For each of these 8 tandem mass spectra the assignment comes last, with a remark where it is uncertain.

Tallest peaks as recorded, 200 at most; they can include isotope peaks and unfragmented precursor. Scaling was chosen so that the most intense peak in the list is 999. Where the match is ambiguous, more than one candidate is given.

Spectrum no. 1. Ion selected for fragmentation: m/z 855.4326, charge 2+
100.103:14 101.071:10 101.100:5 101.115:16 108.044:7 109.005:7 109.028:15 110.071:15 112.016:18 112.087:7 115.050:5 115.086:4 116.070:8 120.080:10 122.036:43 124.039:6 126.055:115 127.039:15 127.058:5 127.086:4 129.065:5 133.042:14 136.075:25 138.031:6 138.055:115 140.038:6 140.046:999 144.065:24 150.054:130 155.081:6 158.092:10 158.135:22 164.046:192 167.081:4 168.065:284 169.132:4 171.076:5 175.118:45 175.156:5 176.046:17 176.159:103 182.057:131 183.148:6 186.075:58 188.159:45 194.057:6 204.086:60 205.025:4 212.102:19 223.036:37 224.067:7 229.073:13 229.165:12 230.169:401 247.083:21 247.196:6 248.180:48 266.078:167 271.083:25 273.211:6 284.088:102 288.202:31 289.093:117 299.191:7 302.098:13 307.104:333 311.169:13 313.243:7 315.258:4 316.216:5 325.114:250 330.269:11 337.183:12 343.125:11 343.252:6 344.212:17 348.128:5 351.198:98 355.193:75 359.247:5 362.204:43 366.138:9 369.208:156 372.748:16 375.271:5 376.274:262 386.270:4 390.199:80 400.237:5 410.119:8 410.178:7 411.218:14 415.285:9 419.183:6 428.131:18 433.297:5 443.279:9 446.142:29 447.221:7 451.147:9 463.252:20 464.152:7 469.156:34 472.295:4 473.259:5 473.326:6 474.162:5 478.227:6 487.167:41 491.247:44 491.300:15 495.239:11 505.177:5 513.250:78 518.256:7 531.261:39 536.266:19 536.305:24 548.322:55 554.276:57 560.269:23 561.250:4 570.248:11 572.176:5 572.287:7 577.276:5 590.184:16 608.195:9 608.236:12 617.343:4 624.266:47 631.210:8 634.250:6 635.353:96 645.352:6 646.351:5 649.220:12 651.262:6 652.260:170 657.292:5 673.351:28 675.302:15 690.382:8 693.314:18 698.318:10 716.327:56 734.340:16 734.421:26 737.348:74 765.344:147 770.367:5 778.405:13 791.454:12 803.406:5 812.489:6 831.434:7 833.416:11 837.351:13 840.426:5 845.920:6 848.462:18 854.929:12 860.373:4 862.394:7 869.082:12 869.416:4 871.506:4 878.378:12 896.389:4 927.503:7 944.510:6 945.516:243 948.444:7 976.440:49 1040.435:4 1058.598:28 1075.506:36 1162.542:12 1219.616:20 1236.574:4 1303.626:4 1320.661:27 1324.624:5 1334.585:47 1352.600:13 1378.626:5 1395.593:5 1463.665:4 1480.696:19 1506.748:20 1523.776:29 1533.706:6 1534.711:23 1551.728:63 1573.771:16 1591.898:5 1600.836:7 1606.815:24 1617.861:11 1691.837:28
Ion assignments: no ion series assigned
Peptide call: none found

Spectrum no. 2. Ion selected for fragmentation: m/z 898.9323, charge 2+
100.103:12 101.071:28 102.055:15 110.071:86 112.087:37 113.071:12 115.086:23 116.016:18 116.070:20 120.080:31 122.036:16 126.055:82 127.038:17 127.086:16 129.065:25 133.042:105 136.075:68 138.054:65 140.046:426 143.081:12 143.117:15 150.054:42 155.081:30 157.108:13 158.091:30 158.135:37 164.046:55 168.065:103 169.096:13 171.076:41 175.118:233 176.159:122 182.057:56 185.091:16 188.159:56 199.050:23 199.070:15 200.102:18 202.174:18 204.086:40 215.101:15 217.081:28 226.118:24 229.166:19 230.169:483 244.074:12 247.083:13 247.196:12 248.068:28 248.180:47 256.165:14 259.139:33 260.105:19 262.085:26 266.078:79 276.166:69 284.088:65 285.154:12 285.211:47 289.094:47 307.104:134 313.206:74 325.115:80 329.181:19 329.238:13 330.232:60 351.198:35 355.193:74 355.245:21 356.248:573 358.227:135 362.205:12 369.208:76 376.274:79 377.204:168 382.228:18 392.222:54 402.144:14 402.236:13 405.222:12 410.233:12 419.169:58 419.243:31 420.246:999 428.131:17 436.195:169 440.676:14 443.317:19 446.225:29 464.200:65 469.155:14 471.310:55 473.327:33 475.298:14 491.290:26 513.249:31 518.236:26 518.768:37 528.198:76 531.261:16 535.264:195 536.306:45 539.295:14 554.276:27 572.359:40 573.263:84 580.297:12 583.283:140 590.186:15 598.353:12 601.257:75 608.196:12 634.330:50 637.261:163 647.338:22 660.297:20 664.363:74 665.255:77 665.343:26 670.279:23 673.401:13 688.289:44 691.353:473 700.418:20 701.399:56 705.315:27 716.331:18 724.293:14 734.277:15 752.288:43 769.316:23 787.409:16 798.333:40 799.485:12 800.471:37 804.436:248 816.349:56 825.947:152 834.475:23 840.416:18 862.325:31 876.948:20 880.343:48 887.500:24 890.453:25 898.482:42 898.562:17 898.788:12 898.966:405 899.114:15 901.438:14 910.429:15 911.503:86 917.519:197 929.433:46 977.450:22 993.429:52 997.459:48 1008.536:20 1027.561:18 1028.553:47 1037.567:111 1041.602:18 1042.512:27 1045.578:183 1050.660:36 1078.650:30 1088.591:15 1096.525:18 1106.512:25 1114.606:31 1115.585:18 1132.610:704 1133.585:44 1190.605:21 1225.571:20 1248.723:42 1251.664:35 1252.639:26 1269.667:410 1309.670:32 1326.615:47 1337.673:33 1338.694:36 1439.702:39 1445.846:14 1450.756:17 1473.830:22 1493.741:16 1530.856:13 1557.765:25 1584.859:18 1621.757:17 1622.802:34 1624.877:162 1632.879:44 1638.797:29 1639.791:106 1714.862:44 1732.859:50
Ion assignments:
175.118 → y1
276.166 → y2
436.195 → y3
535.264 → y4
634.330 → y5
691.353 → y6
804.436 → y7
917.519 → y8
1045.578 → y9
1132.610 → y10
1269.667 → y11
377.204 → b1
528.198 → b2
665.255 → b3
752.288 → b4
880.343 → b5
993.429 → b6
1106.512 → b7
157.108 → y1-H2O
158.091 → y1-NH3
259.139 → y2-NH3
419.169 → y3-NH3
518.236 → y4-NH3
787.409 → y7-NH3
1027.561 → y9-H2O
1028.553 → y9-NH3
1114.606 → y10-H2O
1115.585 → y10-NH3
1251.664 → y11-H2O
1252.639 → y11-NH3
464.200 → b2-CH4SO
601.257 → b3-CH4SO
688.289 → b4-CH4SO
734.277 → b4-H2O
816.349 → b5-CH4SO
929.433 → b6-CH4SO
1042.512 → b7-CH4SO
573.263 → b8-H2O++
637.261 → a3
724.293 → a4
256.165 → int(GVV)
329.181 → int(SQL)
101.071 → Imm-Q
110.071 → Imm-H
112.087 → Imm-R-NH3
133.042 → Imm-C(cam)
230.169 → cleaved tag
Peptide call: [TMT6plex]-M[Oxidation]C[Trioxidation]HSQLIGVVC[Carbamidomethyl]TR - 90%

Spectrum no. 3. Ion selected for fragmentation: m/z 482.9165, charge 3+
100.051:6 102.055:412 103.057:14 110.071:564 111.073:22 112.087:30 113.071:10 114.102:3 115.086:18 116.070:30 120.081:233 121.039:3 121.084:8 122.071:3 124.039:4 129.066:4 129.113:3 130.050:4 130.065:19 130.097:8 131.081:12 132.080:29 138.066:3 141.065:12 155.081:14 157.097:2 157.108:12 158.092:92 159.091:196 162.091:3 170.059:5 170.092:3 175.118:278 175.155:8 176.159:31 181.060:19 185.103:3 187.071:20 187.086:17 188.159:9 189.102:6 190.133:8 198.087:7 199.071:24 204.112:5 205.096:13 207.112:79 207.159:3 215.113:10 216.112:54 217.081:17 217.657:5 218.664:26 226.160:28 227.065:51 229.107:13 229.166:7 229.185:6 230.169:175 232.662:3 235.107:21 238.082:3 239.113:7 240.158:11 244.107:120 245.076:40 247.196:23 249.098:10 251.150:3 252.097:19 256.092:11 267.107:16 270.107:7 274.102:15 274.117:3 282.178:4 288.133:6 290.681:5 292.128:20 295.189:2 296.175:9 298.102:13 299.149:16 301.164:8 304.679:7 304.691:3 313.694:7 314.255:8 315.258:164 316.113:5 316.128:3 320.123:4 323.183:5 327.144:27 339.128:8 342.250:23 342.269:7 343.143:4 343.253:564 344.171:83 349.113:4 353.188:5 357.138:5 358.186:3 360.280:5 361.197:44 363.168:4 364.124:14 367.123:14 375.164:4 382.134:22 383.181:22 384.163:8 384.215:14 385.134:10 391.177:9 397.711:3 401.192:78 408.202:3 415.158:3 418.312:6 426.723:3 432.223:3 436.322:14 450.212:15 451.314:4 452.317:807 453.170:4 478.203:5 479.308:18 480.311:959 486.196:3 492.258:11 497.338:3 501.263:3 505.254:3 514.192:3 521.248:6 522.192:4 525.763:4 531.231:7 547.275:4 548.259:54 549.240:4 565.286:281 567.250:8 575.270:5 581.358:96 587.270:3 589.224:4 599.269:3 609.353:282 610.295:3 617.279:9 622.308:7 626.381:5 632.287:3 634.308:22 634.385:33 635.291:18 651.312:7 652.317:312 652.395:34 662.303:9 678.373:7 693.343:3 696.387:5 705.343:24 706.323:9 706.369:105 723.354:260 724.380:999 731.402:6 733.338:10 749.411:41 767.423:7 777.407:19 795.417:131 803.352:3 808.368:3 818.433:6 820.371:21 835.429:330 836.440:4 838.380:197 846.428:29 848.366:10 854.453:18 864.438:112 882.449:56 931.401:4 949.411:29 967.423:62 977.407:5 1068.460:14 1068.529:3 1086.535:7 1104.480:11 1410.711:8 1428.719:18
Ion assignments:
175.118 → y1
361.197 → y2
565.286 → y4
652.317 → y5
723.354 → y6
838.380 → y7
967.423 → y8
1104.480 → y9
343.253 → b1
480.311 → b2
609.353 → b3
724.380 → b4
795.417 → b5
882.449 → b6
1086.535 → b8
157.108 → y1-H2O
158.092 → y1-NH3
344.171 → y2-NH3
401.192 → y3-NH3
547.275 → y4-H2O
548.259 → y4-NH3
634.308 → y5-H2O
635.291 → y5-NH3
705.343 → y6-H2O
706.323 → y6-NH3
820.371 → y7-H2O
949.411 → y8-H2O
296.175 → b3-H2O++
706.369 → b4-H2O
777.407 → b5-H2O
864.438 → b6-H2O
1068.529 → b8-H2O
315.258 → a1
452.317 → a2
581.358 → a3
696.387 → a4
767.423 → a5
854.453 → a6
187.071 → int(DA)
205.096 → int(FG)
207.112 → int(SF-CO)
216.112 → int(GW-CO)
217.081 → int(ED-CO)
227.065 → int(ED-H2O)
235.107 → int(SF)
239.113 → int(HE-CO)
244.107 → int(GW)
245.076 → int(ED)
249.098 → int(HE-H2O)
256.092 → int(DAS-H2O)
267.107 → int(HE)
274.102 → int(DAS)
274.117 → int(SFG-H2O)
292.128 → int(SFG)
298.102 → int(EDA-H2O)
316.113 → int(EDA)
363.168 → int(ASFG)
364.124 → int(HED-H2O)
382.134 → int(HED)
391.177 → int(FGW)
453.170 → int(HEDA)
102.055 → Imm-E
110.071 → Imm-H
112.087 → Imm-R-NH3
120.081 → Imm-F
129.113 → Imm-R
159.091 → Imm-W
230.169 → cleaved tag
103.057 → Imm-E M+1
111.073 → Imm-H M+1
121.084 → Imm-F M+1
Peptide call: [TMT6plex]-LHEDASFGWR - 99%

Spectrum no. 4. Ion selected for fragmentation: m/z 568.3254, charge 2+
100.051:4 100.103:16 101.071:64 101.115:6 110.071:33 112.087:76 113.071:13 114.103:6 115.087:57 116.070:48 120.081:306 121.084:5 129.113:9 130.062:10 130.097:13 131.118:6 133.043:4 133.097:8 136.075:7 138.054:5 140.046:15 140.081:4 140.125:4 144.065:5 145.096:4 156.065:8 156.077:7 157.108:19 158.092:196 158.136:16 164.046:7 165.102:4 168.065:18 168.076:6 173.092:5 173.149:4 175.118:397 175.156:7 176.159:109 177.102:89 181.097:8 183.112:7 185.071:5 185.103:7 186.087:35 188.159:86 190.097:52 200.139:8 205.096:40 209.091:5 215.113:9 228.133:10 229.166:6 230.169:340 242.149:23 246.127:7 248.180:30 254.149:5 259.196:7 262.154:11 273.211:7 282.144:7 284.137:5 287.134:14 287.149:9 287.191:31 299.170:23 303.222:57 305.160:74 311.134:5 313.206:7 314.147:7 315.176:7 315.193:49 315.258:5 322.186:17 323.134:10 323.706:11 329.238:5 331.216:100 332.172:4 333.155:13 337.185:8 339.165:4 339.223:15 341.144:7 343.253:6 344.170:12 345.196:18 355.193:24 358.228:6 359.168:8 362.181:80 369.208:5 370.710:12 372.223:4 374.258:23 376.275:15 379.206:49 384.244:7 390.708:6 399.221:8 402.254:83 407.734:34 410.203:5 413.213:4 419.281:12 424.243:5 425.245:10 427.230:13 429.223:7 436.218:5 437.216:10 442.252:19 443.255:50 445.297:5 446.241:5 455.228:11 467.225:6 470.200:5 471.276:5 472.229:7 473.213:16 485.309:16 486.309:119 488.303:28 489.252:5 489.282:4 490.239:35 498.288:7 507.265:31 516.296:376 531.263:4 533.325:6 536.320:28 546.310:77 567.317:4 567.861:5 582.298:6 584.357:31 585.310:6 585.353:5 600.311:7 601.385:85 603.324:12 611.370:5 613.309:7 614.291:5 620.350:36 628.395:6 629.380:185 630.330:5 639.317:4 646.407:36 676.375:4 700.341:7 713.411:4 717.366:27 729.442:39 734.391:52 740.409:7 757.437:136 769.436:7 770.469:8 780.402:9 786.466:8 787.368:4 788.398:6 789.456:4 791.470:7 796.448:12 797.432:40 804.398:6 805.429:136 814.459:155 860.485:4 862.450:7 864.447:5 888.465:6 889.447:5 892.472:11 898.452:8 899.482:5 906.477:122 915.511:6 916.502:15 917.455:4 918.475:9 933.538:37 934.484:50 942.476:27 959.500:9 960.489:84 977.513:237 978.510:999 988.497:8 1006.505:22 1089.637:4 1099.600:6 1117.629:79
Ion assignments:
175.118 → y1
322.186 → y2
379.206 → y3
507.265 → y4
620.350 → y5
734.391 → y6
805.429 → y7
331.216 → b1
402.254 → b2
516.296 → b3
629.380 → b4
757.437 → b5
814.459 → b6
157.108 → y1-H2O
158.092 → y1-NH3
305.160 → y2-NH3
362.181 → y3-NH3
489.252 → y4-H2O
490.239 → y4-NH3
603.324 → y5-NH3
717.366 → y6-NH3
788.398 → y7-NH3
384.244 → b2-H2O
498.288 → b3-H2O
611.370 → b4-H2O
740.409 → b5-NH3
796.448 → b6-H2O
797.432 → b6-NH3
303.222 → a1
374.258 → a2
488.303 → a3
601.385 → a4
729.442 → a5
786.466 → a6
177.102 → int(GF-CO)
186.087 → int(AN)
200.139 → int(NL-CO)
205.096 → int(GF)
228.133 → int(NL)
242.149 → int(LQ)
299.170 → int(ANL)
333.155 → int(QGF)
413.213 → int(NLQG)
427.230 → int(ANLQ)
446.241 → int(LQGF)
101.071 → Imm-Q
112.087 → Imm-R-NH3
120.081 → Imm-F
129.113 → Imm-R
230.169 → cleaved tag
121.084 → Imm-F M+1
Peptide call: [TMT6plex]-TANLQGFR - 99%

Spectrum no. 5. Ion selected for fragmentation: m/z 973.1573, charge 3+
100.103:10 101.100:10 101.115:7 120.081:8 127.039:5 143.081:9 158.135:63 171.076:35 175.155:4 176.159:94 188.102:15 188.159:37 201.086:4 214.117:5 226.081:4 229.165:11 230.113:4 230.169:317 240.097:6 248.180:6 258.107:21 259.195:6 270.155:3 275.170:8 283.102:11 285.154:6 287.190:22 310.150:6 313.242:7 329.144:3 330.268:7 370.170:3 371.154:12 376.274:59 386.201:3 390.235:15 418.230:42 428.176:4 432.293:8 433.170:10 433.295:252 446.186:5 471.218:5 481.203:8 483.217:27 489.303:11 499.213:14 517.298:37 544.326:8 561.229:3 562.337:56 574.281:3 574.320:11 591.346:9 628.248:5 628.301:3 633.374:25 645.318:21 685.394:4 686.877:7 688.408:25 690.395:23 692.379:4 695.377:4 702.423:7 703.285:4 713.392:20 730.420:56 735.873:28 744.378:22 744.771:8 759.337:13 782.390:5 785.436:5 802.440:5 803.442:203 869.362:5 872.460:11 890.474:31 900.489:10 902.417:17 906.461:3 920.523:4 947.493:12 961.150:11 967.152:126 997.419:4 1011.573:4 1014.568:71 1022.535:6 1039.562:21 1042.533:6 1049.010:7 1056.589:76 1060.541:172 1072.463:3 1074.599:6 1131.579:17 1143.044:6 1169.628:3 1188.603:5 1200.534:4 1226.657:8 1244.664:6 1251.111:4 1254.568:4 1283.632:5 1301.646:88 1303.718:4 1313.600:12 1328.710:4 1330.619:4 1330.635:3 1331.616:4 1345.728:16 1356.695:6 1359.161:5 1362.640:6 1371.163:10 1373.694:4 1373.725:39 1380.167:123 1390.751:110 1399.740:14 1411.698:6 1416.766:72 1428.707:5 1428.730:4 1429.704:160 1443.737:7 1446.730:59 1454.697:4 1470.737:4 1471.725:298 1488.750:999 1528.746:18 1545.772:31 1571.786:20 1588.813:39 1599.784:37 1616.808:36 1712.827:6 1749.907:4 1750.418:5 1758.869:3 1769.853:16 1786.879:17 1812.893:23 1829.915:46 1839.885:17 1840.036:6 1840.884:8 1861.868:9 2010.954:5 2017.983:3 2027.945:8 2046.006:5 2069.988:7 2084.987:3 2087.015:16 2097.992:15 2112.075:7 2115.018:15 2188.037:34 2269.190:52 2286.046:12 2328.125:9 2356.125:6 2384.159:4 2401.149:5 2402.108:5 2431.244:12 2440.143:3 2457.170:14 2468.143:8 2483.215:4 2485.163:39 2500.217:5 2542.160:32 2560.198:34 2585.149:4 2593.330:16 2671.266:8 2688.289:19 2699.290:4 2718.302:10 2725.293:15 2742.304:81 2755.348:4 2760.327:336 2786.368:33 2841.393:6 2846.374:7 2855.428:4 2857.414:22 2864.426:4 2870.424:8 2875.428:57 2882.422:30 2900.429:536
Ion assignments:
376.274 → y1
433.295 → y2
562.337 → y3
633.374 → y4
690.395 → y5
803.442 → y6
890.474 → y7
947.493 → y8
1060.541 → y9
1131.579 → y10
1188.603 → y11
1301.646 → y12
1429.704 → y14
1861.868 → y18
2017.983 → y19
2188.037 → y21
2401.149 → y23
2500.217 → y24
287.190 → b1
418.230 → b2
517.298 → b3
574.320 → b4
730.420 → b5
900.489 → b7
1056.589 → b8
1169.628 → b9
1226.657 → b10
1373.725 → b11
1488.750 → b12
1545.772 → b13
1616.808 → b14
1786.879 → b16
2115.018 → b20
1143.044 → b22++
2356.125 → b23
2485.163 → b24
544.326 → y3-H2O
785.436 → y6-H2O
872.460 → y7-H2O
1042.533 → y9-H2O
1283.632 → y12-H2O
1411.698 → y14-H2O
2483.215 → y24-NH3
713.392 → b5-NH3
1039.562 → b8-NH3
1356.695 → b11-NH3
1470.737 → b12-H2O
1471.725 → b12-NH3
735.873 → b12-H2O++
1528.746 → b13-NH3
1599.784 → b14-NH3
1712.827 → b15-NH3
1769.853 → b16-NH3
2010.954 → b19-NH3
2097.992 → b20-NH3
1049.010 → b20-H2O++
2468.143 → b24-NH3
259.195 → a1
390.235 → a2
489.303 → a3
702.423 → a5
1345.728 → a11
1588.813 → a14
2087.015 → a20
2328.125 → a23
2457.170 → a24
967.152 → parent-H2O+++
143.081 → int(P[Oxidation]G-CO)
171.076 → int(P[Oxidation]G)
201.086 → int(SP[Oxidation])
240.097 → int(P[Oxidation]GS-H2O)
258.107 → int(P[Oxidation]GS)
270.155 → int(RP[Oxidation])
329.144 → int(AP[Oxidation]GS)
371.154 → int(P[Oxidation]GSP[Oxidation])
428.176 → int(P[Oxidation]GSP[Oxidation]G)
433.170 → int(P[Oxidation]GFD)
499.213 → int(P[Oxidation]GAP[Oxidation]GS)
561.229 → int(P[Oxidation]GFDGA)
120.081 → Imm-F
230.169 → cleaved tag
Peptide call: [TMT6plex]-GMVGRP[Oxidation]GRP[Oxidation]GFDGAP[Oxidation]GAP[Oxidation]GSP[Oxidation]GAEGK[TMT6plex] - 70%

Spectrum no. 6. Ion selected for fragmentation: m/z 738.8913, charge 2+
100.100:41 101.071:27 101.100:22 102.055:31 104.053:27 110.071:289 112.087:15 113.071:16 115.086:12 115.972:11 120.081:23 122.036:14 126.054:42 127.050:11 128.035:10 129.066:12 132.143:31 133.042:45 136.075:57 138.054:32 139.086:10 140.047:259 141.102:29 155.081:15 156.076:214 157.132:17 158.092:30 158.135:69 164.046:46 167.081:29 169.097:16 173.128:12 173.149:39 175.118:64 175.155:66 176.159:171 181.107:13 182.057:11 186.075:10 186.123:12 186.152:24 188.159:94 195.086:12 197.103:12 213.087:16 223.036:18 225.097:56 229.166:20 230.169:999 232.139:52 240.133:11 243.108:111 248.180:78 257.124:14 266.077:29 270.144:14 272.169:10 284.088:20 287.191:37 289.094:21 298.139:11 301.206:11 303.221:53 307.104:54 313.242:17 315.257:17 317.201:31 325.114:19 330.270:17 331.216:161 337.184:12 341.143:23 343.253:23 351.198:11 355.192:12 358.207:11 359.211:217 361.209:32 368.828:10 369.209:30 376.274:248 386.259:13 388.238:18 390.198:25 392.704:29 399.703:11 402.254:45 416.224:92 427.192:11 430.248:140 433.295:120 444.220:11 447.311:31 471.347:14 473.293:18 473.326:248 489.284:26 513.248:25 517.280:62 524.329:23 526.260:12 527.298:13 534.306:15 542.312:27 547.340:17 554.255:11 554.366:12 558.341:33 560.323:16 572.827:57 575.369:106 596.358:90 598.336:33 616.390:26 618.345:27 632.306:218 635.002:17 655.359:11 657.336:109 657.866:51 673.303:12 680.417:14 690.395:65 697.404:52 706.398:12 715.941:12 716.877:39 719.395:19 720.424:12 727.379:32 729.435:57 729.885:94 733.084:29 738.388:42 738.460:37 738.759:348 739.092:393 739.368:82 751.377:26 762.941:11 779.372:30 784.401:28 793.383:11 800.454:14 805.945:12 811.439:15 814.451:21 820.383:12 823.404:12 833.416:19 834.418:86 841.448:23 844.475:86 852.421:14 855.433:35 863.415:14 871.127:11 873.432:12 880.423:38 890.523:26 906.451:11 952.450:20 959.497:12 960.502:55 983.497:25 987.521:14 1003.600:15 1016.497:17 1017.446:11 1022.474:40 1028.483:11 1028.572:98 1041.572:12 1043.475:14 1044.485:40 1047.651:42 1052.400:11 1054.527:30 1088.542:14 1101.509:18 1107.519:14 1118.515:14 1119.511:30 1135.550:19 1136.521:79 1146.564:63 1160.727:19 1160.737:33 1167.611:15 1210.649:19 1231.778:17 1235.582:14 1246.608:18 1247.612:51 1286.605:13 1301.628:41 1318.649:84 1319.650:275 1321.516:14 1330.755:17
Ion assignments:
376.274 → y1
433.295 → y2
596.358 → y3
697.404 → y4
844.475 → y5
959.497 → y6
1088.542 → y7
331.216 → b1
388.238 → b2
517.280 → b3
632.306 → b4
779.372 → b5
880.423 → b6
1043.475 → b7
303.221 → a1
489.284 → a3
751.377 → a5
852.421 → a6
738.388 → parent++
102.055 → Imm-E
120.081 → Imm-F
136.075 → Imm-Y
230.169 → cleaved tag
960.502 → y6 M+1
1044.485 → b7 M+1
Peptide call: [TMT6plex]-TGEDFTYGK[TMT6plex] with an M+1 precursor - 99%

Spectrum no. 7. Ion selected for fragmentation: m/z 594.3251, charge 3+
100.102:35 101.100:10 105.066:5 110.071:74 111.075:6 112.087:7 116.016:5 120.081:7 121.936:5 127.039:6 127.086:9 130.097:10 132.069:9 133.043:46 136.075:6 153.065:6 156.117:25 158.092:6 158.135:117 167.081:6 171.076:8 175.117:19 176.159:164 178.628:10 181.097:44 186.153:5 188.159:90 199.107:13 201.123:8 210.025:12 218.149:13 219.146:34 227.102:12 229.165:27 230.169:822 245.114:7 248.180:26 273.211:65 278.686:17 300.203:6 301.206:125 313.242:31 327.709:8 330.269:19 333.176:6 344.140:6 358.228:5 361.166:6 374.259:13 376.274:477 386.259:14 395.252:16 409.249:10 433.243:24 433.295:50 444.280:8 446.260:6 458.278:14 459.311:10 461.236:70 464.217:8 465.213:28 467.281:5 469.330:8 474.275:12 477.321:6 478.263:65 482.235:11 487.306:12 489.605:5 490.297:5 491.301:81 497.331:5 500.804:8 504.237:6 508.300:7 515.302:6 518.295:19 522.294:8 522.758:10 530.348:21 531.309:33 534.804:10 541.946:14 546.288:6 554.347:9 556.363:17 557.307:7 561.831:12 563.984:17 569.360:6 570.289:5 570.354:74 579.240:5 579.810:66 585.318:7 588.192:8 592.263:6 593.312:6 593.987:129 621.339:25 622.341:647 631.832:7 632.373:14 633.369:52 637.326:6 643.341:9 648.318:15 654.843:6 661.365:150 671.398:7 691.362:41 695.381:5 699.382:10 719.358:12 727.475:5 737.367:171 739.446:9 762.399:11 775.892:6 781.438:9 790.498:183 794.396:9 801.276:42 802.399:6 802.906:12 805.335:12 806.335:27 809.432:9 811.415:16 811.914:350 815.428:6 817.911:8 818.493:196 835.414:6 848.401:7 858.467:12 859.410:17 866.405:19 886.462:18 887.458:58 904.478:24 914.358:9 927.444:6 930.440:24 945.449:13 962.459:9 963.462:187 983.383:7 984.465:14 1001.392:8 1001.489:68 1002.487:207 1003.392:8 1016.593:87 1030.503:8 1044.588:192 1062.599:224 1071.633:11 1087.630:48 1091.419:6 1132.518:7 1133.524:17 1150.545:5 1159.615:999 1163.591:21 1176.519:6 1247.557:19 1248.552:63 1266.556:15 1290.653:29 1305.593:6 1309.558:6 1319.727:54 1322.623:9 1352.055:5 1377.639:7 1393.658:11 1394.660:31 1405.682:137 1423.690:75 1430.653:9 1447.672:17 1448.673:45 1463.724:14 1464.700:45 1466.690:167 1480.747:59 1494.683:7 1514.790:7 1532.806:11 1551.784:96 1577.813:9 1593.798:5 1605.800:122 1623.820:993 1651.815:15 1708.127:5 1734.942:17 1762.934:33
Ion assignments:
376.274 → y1
491.301 → y2
622.341 → y3
737.367 → y4
866.405 → y5
963.462 → y6
482.235 → y6++
1480.747 → y8
301.206 → b1
461.236 → b2
818.493 → b3
458.278 → b4++
1044.588 → b5
1159.615 → b6
1290.653 → b7
1405.682 → b8
474.275 → y2-NH3
719.358 → y4-H2O
848.401 → y5-H2O
945.449 → y6-H2O
1463.724 → y8-NH3
273.211 → a1
433.243 → a2
790.498 → a3
1016.593 → a5
199.107 → int(PE-CO)
227.102 → int(PE)
490.297 → int(C[Carbamidomethyl]K[TMT6plex]-CO)
518.295 → int(C[Carbamidomethyl]K[TMT6plex])
588.192 → int(PEN[Deamidated]MD)
699.382 → int(K[TMT6plex]PEN[Deamidated])
133.043 → Imm-C(cam)
230.169 → cleaved tag
Peptide call: [TMT6plex]-AC[Carbamidomethyl]K[TMT6plex]PEN[Deamidated]MDK[TMT6plex] - 99%

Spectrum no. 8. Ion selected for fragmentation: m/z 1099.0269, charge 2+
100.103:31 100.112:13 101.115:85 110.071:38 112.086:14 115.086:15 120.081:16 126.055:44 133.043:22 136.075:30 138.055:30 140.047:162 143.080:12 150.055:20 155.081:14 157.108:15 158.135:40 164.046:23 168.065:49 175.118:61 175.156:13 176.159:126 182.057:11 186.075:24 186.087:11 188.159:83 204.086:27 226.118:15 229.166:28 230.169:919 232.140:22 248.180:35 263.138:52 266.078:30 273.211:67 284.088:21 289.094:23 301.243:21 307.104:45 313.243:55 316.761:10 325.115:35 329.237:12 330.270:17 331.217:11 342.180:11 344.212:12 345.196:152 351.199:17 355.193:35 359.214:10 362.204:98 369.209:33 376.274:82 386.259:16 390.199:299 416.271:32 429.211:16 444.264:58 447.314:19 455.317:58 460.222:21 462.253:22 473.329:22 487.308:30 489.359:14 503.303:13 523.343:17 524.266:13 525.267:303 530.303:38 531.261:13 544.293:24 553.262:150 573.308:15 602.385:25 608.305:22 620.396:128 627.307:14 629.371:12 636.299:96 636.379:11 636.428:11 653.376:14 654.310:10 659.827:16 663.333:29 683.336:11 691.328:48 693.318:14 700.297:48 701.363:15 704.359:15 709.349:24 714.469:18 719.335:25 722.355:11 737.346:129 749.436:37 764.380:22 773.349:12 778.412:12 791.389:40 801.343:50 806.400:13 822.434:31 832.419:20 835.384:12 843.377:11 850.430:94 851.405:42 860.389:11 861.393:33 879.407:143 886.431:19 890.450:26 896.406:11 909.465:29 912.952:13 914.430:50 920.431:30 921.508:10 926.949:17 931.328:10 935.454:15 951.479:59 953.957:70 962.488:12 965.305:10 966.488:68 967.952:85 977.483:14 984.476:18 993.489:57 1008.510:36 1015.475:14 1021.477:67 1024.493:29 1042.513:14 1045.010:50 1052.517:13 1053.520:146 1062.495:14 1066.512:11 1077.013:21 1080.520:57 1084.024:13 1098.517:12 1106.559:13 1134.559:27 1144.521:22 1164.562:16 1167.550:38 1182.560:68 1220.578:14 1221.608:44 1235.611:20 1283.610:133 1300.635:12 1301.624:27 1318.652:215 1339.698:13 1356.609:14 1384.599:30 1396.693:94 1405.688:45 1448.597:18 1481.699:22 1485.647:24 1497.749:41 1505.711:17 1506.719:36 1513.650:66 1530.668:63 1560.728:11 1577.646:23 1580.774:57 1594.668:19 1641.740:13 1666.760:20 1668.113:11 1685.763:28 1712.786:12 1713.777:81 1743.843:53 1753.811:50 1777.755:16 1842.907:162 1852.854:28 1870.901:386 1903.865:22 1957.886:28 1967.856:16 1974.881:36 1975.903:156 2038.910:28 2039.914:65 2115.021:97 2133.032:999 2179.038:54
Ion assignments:
263.138 → y2
620.396 → y3
749.436 → y4
909.465 → y5
966.488 → y6
1053.520 → y7
1182.560 → y8
1283.610 → y9
1396.693 → y10
1497.749 → y11
390.199 → b1
553.262 → b2
700.297 → b3
801.343 → b4
914.430 → b5
1015.475 → b6
1144.521 → b7
1448.597 → b10
1577.646 → b11
967.952 → b12++
602.385 → y3-H2O
1164.562 → y8-H2O
1580.774 → y12-CH4SO
1743.843 → y13-CH4SO
636.299 → b3-CH4SO
737.346 → b4-CH4SO
850.430 → b5-CH4SO
951.479 → b6-CH4SO
1080.520 → b7-CH4SO
1167.550 → b8-CH4SO
1384.599 → b10-CH4SO
1513.650 → b11-CH4SO
1870.901 → b12-CH4SO
362.204 → a1
525.267 → a2
773.349 → a4
886.431 → a5
704.359 → int(GC[Carbamidomethyl]EK[TMT6plex])
120.081 → Imm-F
133.043 → Imm-C(cam)
136.075 → Imm-Y
230.169 → cleaved tag
Peptide call: [TMT6plex]-C[Carbamidomethyl]YM[Oxidation]TITESGC[Carbamidomethyl]EK[TMT6plex]PF - 99%

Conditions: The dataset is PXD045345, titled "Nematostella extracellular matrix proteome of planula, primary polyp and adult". Sampled organism(s): Nematostella vectensis. Digestion of the proteins employed trypsin. The peptides were measured on Q Exactive.